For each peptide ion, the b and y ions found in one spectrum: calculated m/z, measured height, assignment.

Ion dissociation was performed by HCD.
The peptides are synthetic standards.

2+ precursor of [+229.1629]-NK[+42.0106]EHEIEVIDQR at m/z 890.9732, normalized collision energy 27
175.1190 [6.0] (y1)
303.1775 [100.0] (y2)
344.2131 [3.0] (b1)
418.2045 [3.0] (y3)
514.3187 [5.0] (b2)
531.2885 [4.0] (y4)
576.2983 [4.0] (b7^2)
625.8326 [4.0] (b8^2)
630.3569 [5.0] (y5)
643.3613 [9.0] (b3)
739.8881 [2.0] (b10^2)
759.3995 [4.0] (y6)
780.4202 [4.0] (b4)
872.4836 [8.0] (y7)
909.4628 [8.0] (b5)
1001.5262 [3.0] (y8)
1022.5468 [4.0] (b6)
1138.5851 [6.0] (y9)
1151.5895 [5.0] (b7)
1250.6578 [4.0] (b8)
1267.6277 [3.0] (y10)
1478.7688 [35.0] (b10)

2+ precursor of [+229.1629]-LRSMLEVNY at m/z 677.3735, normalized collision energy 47
182.0812 [38.6] (y1)
296.1241 [11.4] (y2)
343.2543 [38.6] (b1)
359.2176 [36.4] (b4^2)
415.7596 [31.8] (b5^2)
480.2809 [100.0] (b6^2)
499.3554 [31.8] (b2)
529.8151 [11.4] (b7^2)
586.3874 [25.0] (b3)
717.4279 [54.5] (b4)
830.5120 [38.6] (b5)
959.5546 [77.3] (b6)

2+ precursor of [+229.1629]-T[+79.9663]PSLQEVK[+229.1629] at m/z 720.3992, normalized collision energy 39
376.2757 [100.0] (y1)
411.1842 [93.0] (b1)
475.3441 [62.0] (y2)
515.3107 [10.0] (y7^2)
604.3867 [46.0] (y3)
732.4453 [40.0] (y4)
836.4117 [2.0] (b5)
845.5294 [21.0] (y5)
932.5614 [21.0] (y6)
965.4542 [2.0] (b6)
1029.6141 [95.0] (y7)

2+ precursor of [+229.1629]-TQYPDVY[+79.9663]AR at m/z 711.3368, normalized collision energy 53
175.1190 [100.0] (y1)
246.1561 [20.0] (y2)
331.2179 [64.0] (b1)
459.2765 [68.0] (b2)
489.1857 [6.0] (y3)
588.2542 [28.0] (y4)
622.3398 [18.0] (b3)
703.2811 [3.0] (y5)
719.3926 [1.0] (b4)
800.3339 [4.0] (y6)
834.4195 [16.0] (b5)

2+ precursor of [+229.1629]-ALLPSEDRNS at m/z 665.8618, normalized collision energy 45
106.0499 [1.0] (y1)
220.0928 [4.0] (y2)
301.2073 [88.0] (b1)
376.1939 [36.0] (y3)
414.2914 [100.0] (b2)
491.2209 [18.0] (y4)
527.3754 [72.0] (b3)
556.3191 [4.0] (b8^2)
620.2634 [3.0] (y5)
624.4282 [2.0] (b4)
707.2955 [3.0] (y6)
711.4603 [7.0] (b5)
804.3483 [19.0] (y7)
840.5028 [3.0] (b6)
917.4323 [6.0] (y8)
955.5298 [6.0] (b7)
1030.5164 [5.0] (y9)

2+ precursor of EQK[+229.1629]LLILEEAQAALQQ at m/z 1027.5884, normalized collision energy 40
147.0764 [14.0] (y1)
258.1085 [40.0] (b2)
275.1350 [11.0] (y2)
388.2191 [3.0] (y3)
598.8762 [5.0] (b8^2)
615.3663 [46.0] (b3)
663.3975 [5.0] (b9^2)
698.9161 [2.0] (b10^2)
728.4504 [64.0] (b4)
798.4639 [4.0] (b12^2)
841.5345 [100.0] (b5)
954.6185 [82.0] (b6)
1067.7026 [32.0] (b7)
1196.7452 [24.0] (b8)
1325.7878 [16.0] (b9)
1396.8250 [8.0] (b10)
1524.8834 [3.0] (b11)

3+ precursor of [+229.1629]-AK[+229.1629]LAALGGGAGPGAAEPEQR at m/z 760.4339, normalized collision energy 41
175.1190 [28.0] (y1)
265.1401 [2.0] (y4^2)
301.2073 [11.0] (b1)
303.1775 [59.0] (y2)
329.7362 [18.0] (b2^2)
386.2783 [38.0] (b3^2)
421.7968 [100.0] (b4^2)
432.2201 [2.0] (y3)
457.3154 [81.0] (b5^2)
477.7356 [5.0] (y9^2)
513.8574 [26.0] (b6^2)
529.2729 [92.0] (y4)
542.3682 [27.0] (b7^2)
570.8789 [26.0] (b8^2)
599.3896 [54.0] (b9^2)
634.9082 [22.0] (b10^2)
658.3155 [10.0] (y5)
658.4652 [15.0] (b2)
663.4189 [36.0] (b11^2)
729.3526 [19.0] (y6)
740.4560 [12.0] (b13^2)
771.5493 [10.0] (b3)
775.9746 [3.0] (b14^2)
800.3897 [10.0] (y7)
811.4932 [1.0] (b15^2)
842.5864 [17.0] (b4)
857.4112 [19.0] (y8)
913.6235 [14.0] (b5)
954.4639 [16.0] (y9)
1011.4854 [14.0] (y10)
1026.7075 [5.0] (b6)
1082.5225 [4.0] (y11)
1083.7290 [3.0] (b7)
1139.5439 [3.0] (y12)
1140.7505 [2.0] (b8)
1196.5654 [5.0] (y13)
1253.5869 [15.0] (y14)
1268.8091 [3.0] (b10)
1325.8306 [3.0] (b11)
1366.6710 [4.0] (y15)
1437.7081 [4.0] (y16)
1508.7452 [3.0] (y17)
1621.8292 [1.0] (y18)

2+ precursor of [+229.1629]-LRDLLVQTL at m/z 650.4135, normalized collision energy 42
132.1019 [39.4] (y1)
233.1496 [40.9] (y2)
343.2543 [8.5] (b1)
361.2082 [2.8] (y3)
364.2368 [56.3] (b4^2)
420.7789 [100.0] (b5^2)
470.3131 [57.7] (b6^2)
499.3554 [8.5] (b2)
534.3423 [70.4] (b7^2)
584.8662 [5.6] (b8^2)
614.3823 [25.4] (b3)
727.4664 [21.1] (b4)
840.5505 [57.7] (b5)
939.6189 [31.0] (b6)
1067.6775 [8.5] (b7)

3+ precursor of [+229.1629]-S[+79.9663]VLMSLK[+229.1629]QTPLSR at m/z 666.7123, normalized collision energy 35
175.1190 [100.0] (y1)
262.1510 [13.0] (y2)
397.1686 [62.0] (b1)
472.2878 [51.0] (y4)
496.2370 [5.0] (b2)
529.8296 [24.0] (y7^2)
573.3355 [33.0] (y5)
586.3716 [27.0] (y8^2)
609.3210 [14.0] (b3)
629.8876 [56.0] (y9^2)
649.3714 [31.0] (b7^2)
695.4079 [52.0] (y10^2)
701.3940 [25.0] (y6)
713.4007 [16.0] (b8^2)
740.3615 [12.0] (b4)
751.9500 [57.0] (y11^2)
763.9245 [14.0] (b9^2)
801.4841 [62.0] (y12^2)
868.9929 [10.0] (b11^2)
912.5090 [7.0] (b12^2)

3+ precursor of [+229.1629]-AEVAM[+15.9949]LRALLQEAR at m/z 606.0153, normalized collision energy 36
175.1190 [34.1] (y1)
246.1561 [100.0] (y2)
301.2073 [6.8] (b1)
375.1987 [4.5] (y3)
430.2499 [13.6] (b2)
478.7854 [2.3] (y8^2)
503.2572 [9.1] (y4)
508.7917 [4.5] (b7^2)
529.3184 [13.6] (b3)
535.3275 [9.1] (y9^2)
600.3555 [29.5] (b4)
600.8522 [6.8] (b9^2)
616.3413 [15.9] (y5)
657.3943 [11.4] (b10^2)
693.8979 [2.3] (y12^2)
721.4236 [11.4] (b11^2)
729.4254 [11.4] (y6)
747.3909 [9.1] (b5)
758.4193 [2.3] (y13^2)
785.9448 [27.3] (b12^2)
800.4625 [25.0] (y7)
821.4634 [6.8] (b13^2)

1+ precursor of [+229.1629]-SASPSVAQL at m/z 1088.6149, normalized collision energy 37
260.1605 [3.0] (y2)
317.2022 [41.0] (b1)
388.2393 [59.0] (b2)
475.2714 [100.0] (b3)
572.3242 [4.0] (b4)
614.3508 [4.0] (y6)
659.3562 [73.0] (b5)
758.4246 [36.0] (b6)
829.4617 [28.0] (b7)
957.5203 [10.0] (b8)

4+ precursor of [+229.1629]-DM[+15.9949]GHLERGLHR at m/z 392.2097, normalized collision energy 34
156.5926 [2.2] (y2^2)
175.1190 [31.5] (y1)
294.1752 [1.1] (y7^3)
312.1779 [6.5] (y2)
319.6959 [6.5] (y5^2)
339.8615 [27.2] (y8^3)
343.6601 [3.3] (b4^2)
345.1971 [38.0] (b1)
358.8687 [7.6] (y9^3)
362.1851 [1.1] (b7^3)
384.2172 [26.1] (y6^2)
407.8805 [2.2] (y10^3)
418.8869 [1.1] (b9^3)
425.2619 [1.1] (y3)
440.7592 [100.0] (y7^2)
482.2834 [6.5] (y4)
492.2325 [2.2] (b2)
509.2887 [17.4] (y8^2)
537.7994 [7.6] (y9^2)
549.2540 [5.4] (b3)
627.8267 [2.2] (b9^2)

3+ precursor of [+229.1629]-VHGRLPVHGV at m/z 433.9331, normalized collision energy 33
118.0863 [4.0] (y1)
175.1077 [9.0] (y2)
233.6524 [1.0] (b2^2)
312.1666 [11.0] (y3)
329.2386 [3.0] (b1)
340.2137 [6.0] (b4^2)
389.2401 [1.0] (y7^2)
396.7557 [4.0] (b5^2)
445.2821 [15.0] (b6^2)
494.8163 [100.0] (b7^2)
563.3458 [14.0] (b8^2)
591.8565 [4.0] (b9^2)
988.6254 [2.0] (b7)

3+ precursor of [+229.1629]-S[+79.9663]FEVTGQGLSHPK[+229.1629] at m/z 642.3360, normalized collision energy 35
237.1679 [3.0] (y2^2)
305.6974 [8.0] (y3^2)
349.2133 [3.0] (y4^2)
376.2757 [14.0] (y1)
397.1686 [3.0] (b1)
434.2661 [3.0] (y6^2)
473.3285 [100.0] (y2)
526.8062 [2.0] (y8^2)
577.3300 [2.0] (y9^2)
626.8642 [1.0] (y10^2)
673.2796 [5.0] (b3)
697.4194 [7.0] (y4)
772.3480 [8.0] (b4)
810.5035 [1.0] (y5)
867.5250 [3.0] (y6)
873.3957 [1.0] (b5)
930.4171 [1.0] (b6)
1058.4757 [2.0] (b7)
1115.4972 [3.0] (b8)